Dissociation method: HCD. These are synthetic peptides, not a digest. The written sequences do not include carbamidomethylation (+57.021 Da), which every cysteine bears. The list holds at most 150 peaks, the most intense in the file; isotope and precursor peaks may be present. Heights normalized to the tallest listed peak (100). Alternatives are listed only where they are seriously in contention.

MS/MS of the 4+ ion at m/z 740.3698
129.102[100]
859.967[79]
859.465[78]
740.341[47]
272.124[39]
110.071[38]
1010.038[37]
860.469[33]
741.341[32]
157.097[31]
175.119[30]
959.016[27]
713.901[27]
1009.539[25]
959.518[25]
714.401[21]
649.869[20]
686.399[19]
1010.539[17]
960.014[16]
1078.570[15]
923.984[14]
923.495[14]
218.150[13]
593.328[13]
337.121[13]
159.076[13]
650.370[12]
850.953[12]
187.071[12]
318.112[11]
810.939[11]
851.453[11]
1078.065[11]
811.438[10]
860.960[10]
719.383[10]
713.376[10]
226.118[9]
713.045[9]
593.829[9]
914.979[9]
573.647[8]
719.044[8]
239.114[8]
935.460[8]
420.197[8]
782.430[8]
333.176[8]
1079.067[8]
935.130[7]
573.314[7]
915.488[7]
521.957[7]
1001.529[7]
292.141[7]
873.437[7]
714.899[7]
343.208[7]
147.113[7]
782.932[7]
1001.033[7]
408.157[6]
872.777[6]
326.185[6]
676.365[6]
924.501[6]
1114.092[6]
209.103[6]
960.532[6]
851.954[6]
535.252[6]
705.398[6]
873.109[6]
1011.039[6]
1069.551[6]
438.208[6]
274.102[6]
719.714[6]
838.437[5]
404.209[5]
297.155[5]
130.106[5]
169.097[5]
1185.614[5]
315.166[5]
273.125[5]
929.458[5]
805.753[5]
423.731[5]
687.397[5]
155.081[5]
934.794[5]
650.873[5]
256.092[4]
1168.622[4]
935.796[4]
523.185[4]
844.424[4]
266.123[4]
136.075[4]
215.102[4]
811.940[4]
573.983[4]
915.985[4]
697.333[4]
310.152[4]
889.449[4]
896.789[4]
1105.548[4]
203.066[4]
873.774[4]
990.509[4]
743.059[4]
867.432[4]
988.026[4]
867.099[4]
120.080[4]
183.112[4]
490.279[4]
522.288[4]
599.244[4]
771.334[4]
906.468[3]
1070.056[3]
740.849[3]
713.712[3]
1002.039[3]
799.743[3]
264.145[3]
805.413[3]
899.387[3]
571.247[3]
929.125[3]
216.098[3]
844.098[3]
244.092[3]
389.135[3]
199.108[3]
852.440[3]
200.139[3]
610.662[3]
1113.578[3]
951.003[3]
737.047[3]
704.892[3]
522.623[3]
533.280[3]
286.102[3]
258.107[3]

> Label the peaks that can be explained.
175.12 is y1+ +R, 343.21 is y3+ +PA, 490.28 is y4+ +F, 686.40 is y6+ +PV, 593.33 is y11++, 649.87 is y12++ +L, 713.90 is y13++ +Q, 782.43 is y14++ +H, 521.96 is y14+++, 810.94 is y15++ +G, 859.47 is y16++ +P, 573.31 is y16+++, 923.50 is y17++ +Q, 959.02 is y18++ +A, 1009.54 is y19++ +T, 1078.07 is y20++ +H, 719.04 is y20+++, 1113.58 is y21++ +A, 805.41 is y23+++ +ST, 872.78 is y25+++ +SD, 934.79 is y27+++ +DA, 157.10 is b2+ +GV, 272.12 is b3+ +D, 326.19 is y3-NH3+, 1168.62 is y11-NH3+, 704.89 is y13-H2O++, 850.95 is y16-NH3++, 914.98 is y17-NH3++, 1001.03 is y19-NH3++, 1069.55 is y20-NH3++, 129.10 is a2+, 155.08 is internal-PG, 159.08 is internal-AS, 169.10 is internal-PA, 187.07 is internal-DA, 203.07 is internal-SD, 209.10 is internal-AH, 215.10 is internal-VD, 216.10 is internal-NT, 226.12 is internal-QP, 239.11 is internal-HT, 256.09 is internal-DAS-H2O, 266.12 is internal-HQ, 274.10 is internal-DAS, 292.14 is internal-PGH, 297.16 is internal-AQP, 310.15 is internal-TAH, 420.20 is internal-QPGH, 438.21 is internal-HTAQ, 533.28 is internal-PGHQL, 110.07 is immonium H, 120.08 is immonium F, 130.11 is a2+ isotope, 273.13 is b3+ isotope, 522.29 is y14+++ isotope, 522.62 is y14+++ 2nd isotope, 573.65 is y16+++ isotope, 573.98 is y16+++ 2nd isotope, 593.83 is y11++ isotope, 650.37 is y12++ isotope, 650.87 is y12++ 2nd isotope, 687.40 is y6+ isotope, 714.40 is y13++ isotope, 714.90 is y13++ 2nd isotope, 719.38 is y20+++ isotope, 719.71 is y20+++ 2nd isotope, 782.93 is y14++ isotope, 805.75 is y23+++ isotope, 811.44 is y15++ isotope, 811.94 is y15++ 2nd isotope, 851.45 is y16-NH3++ isotope, 851.95 is y16-NH3++ 2nd isotope, 859.97 is y16++ isotope, 860.47 is y16++ 2nd isotope, 873.11 is y25+++ isotope, 873.44 is y25+++ 2nd isotope, 873.77 is y25+++ 3rd isotope, 915.49 is y17-NH3++ isotope, 915.99 is y17-NH3++ 2nd isotope, 935.13 is y27+++ isotope, 935.46 is y27+++ 2nd isotope, 935.80 is y27+++ 3rd isotope, 959.52 is y18++ isotope, 960.01 is y18++ 2nd isotope, 1001.53 is y19-NH3++ isotope, 1002.04 is y19-NH3++ 2nd isotope, 1010.04 is y19++ isotope, 1010.54 is y19++ 2nd isotope, 1011.04 is y19++ 3rd isotope, 1070.06 is y20-NH3++ isotope, 1078.57 is y20++ isotope, 1079.07 is y20++ 2nd isotope

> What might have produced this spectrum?
GVDASDSTAHTAQPGHQLGNTARPVFPAR (99%)

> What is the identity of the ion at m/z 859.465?
m/z 859.465, ion y16++, the last 16 residues (PGHQLGNTARPVFPAR), charge 2+.

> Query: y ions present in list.
y1, y3, y4, y6, y11, y12, y13, y14, y15, y16, y17, y18, y19, y20, y21, y23, y25 and y27.